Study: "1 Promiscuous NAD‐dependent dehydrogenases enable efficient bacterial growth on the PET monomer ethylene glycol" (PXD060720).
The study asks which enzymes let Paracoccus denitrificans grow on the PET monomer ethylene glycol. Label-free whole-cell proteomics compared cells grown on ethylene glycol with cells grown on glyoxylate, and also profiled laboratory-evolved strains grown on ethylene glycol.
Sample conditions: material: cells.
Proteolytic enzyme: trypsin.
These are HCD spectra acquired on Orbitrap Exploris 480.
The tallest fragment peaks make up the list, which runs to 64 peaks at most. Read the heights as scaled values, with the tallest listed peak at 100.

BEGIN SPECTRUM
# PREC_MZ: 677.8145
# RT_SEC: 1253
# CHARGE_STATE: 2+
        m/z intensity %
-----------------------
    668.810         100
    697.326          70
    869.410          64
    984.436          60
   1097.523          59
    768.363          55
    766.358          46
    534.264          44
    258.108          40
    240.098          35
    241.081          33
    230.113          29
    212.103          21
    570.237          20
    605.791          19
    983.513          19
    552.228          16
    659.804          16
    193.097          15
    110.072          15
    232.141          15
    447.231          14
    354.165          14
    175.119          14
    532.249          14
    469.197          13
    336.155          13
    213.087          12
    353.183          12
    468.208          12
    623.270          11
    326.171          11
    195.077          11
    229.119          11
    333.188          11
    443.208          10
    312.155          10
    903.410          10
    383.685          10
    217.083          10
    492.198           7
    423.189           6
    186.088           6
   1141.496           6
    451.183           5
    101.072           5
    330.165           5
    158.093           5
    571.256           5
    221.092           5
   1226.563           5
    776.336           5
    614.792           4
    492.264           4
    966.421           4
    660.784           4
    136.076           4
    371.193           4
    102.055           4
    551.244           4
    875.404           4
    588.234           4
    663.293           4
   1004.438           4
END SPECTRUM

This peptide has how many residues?
It has 12 residues.

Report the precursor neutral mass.
Take the m/z, subtract 1.00728, multiply what remains by 2, and you get 1353.614 Da.

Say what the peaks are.
175.12	y1 +R
232.14	y2 +G
333.19	y3 +T
447.23	y4 +N
534.26	y5 +S
697.33	y6 +Y
768.36	y7 +A
869.41	y8 +T
984.44	y9 +D
1097.52	y10 +L
1226.56	y11 +E
258.11	b2 +QE
371.19	b3 +L
158.09	y1-17
966.42	y9-18
240.10	b2-18
241.08	b2-17
353.18	b3-18
354.17	b3-17
468.21	b4-18
469.20	b4-17
570.24	b5-17
1004.44	b9-18
101.07	a1
230.11	a2
668.81	parent-18^2
217.08	DT internal
229.12	LD internal
312.16	LDT-18 internal
330.17	LDT internal
336.16	TAY internal
423.19	TAYS internal
451.18	DTAY internal
102.06	E immonium
136.08	Y immonium

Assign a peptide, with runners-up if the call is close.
{"QELDTAYSNTGR": 0.99}

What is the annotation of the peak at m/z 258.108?
The signal at m/z 258.108 corresponds to b2, namely the first 2 residues (QE), charge 1+.